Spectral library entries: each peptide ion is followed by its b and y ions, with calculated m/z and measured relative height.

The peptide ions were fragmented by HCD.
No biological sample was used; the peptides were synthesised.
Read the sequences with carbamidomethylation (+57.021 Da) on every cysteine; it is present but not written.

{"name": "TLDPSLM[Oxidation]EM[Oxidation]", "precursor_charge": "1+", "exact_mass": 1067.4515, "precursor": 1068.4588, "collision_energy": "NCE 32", "peak_list": [[166.053, 14, "y1"], [215.139, 10, "b2"], [295.096, 28, "y2"], [330.166, 19, "b3"], [442.131, 78, "y3"], [514.251, 10, "b5"], [555.215, 30, "y4"], [627.335, 16, "b6"], [642.247, 11, "y5"], [739.300, 100, "y6"], [774.370, 16, "b7"], [854.327, 17, "y7"]]}

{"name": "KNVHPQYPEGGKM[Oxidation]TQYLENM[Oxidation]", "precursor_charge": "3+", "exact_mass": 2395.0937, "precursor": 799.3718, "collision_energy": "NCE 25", "peak_list": [[166.053, 61, "y1"], [280.096, 100, "y2"], [342.214, 6, "b3"], [352.696, 4, "b6²⁺"], [409.139, 25, "y3"], [434.227, 18, "b7²⁺"], [479.272, 64, "b4"], [482.754, 5, "b8²⁺"], [522.223, 18, "y4"], [547.275, 13, "b9²⁺"], [575.786, 3, "b10²⁺"], [604.296, 3, "b11²⁺"], [668.344, 5, "b12²⁺"], [685.286, 11, "y5"], [704.384, 12, "b6"], [741.862, 5, "b13²⁺"], [765.334, 20, "y13²⁺"], [792.385, 8, "b14²⁺"], [813.345, 3, "y6"], [846.866, 4, "y14²⁺"], [856.415, 31, "b15²⁺"], [867.447, 32, "b7"], [937.946, 54, "b16²⁺"], [959.422, 14, "y16²⁺"], [994.488, 83, "b17²⁺"], [1059.010, 87, "b18²⁺"], [1093.542, 6, "b9"], [1116.031, 45, "b19²⁺"]]}

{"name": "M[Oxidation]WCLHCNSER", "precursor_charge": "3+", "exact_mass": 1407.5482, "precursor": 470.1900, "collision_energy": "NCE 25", "peak_list": [[175.119, 6, "y1"], [304.162, 1, "y2"], [333.137, 4, "y5²⁺"], [334.122, 4, "b2"], [372.651, 2, "b5²⁺"], [391.194, 5, "y3"], [401.667, 20, "y6²⁺"], [452.667, 1, "b6²⁺"], [458.209, 29, "y7²⁺"], [494.153, 3, "b3"], [505.237, 10, "y4"], [509.688, 1, "b7²⁺"], [538.224, 100, "y8²⁺"], [607.237, 1, "b4"], [631.264, 36, "y9²⁺"], [665.267, 22, "y5"], [744.296, 1, "b5"], [802.326, 6, "y6"], [915.410, 3, "y7"], [1075.441, 1, "y8"]]}

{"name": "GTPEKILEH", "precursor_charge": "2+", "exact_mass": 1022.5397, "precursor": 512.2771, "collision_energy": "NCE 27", "peak_list": [[156.077, 11, "y1"], [159.076, 6, "b2"], [256.129, 1, "b3"], [285.119, 2, "y2"], [320.195, 1, "y5²⁺"], [384.716, 1, "y6²⁺"], [385.172, 1, "b4"], [398.203, 2, "y3"], [433.243, 100, "y7²⁺"], [434.742, 1, "b8²⁺"], [483.766, 2, "y8²⁺"], [511.287, 3, "y4"], [513.267, 1, "b5"], [626.351, 1, "b6"], [639.382, 4, "y5"], [739.435, 1, "b7"], [768.425, 2, "y6"], [865.478, 10, "y7"], [868.477, 2, "b8"]]}

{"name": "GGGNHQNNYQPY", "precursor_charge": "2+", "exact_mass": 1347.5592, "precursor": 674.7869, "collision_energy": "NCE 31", "peak_list": [[182.081, 5, "y1"], [279.134, 100, "y2"], [390.163, 3, "b8²⁺"], [423.173, 4, "b5"], [471.694, 4, "b9²⁺"], [551.232, 7, "b6"], [665.275, 5, "b7"], [779.318, 10, "b8"], [942.381, 17, "b9"], [1070.440, 33, "b10"]]}

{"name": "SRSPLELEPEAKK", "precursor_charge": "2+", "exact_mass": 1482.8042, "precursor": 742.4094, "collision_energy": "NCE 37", "peak_list": [[147.113, 29, "y1"], [244.140, 10, "b2"], [275.208, 29, "y2"], [331.172, 11, "b3"], [346.245, 19, "y3"], [392.222, 4, "b7²⁺"], [456.743, 2, "b8²⁺"], [475.287, 3, "y4"], [541.309, 8, "b5"], [572.340, 34, "y5"], [577.327, 2, "y10²⁺"], [669.357, 3, "b12²⁺"], [670.352, 48, "b6"], [701.383, 2, "y6"], [783.436, 28, "b7"], [814.467, 4, "y7"], [912.479, 100, "b8"], [943.509, 2, "y8"], [1009.531, 3, "b9"], [1138.574, 56, "b10"], [1153.646, 2, "y10"], [1209.611, 22, "b11"], [1240.678, 2, "y11"], [1337.706, 8, "b12"]]}

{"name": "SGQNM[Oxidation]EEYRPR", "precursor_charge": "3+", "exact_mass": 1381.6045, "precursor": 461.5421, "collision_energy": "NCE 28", "peak_list": [[145.061, 19, "b2"], [175.119, 1, "y1"], [272.172, 3, "y2"], [273.119, 4, "b3"], [296.172, 16, "y4²⁺"], [360.693, 5, "y5²⁺"], [387.162, 1, "b4"], [425.214, 15, "y6²⁺"], [498.732, 21, "y7²⁺"], [555.753, 100, "y8²⁺"], [591.336, 2, "y4"], [619.783, 40, "y9²⁺"], [648.294, 28, "y10²⁺"]]}

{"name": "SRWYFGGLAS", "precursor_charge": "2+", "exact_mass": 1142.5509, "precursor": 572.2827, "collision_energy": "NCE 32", "peak_list": [[106.050, 15, "y1"], [177.087, 23, "y2"], [244.140, 3, "b2"], [427.701, 5, "b7²⁺"], [430.220, 2, "b3"], [484.243, 3, "b8²⁺"], [593.283, 7, "b4"], [740.352, 9, "b5"], [797.373, 6, "b6"], [854.394, 100, "b7"], [967.478, 68, "b8"], [1038.516, 7, "b9"]]}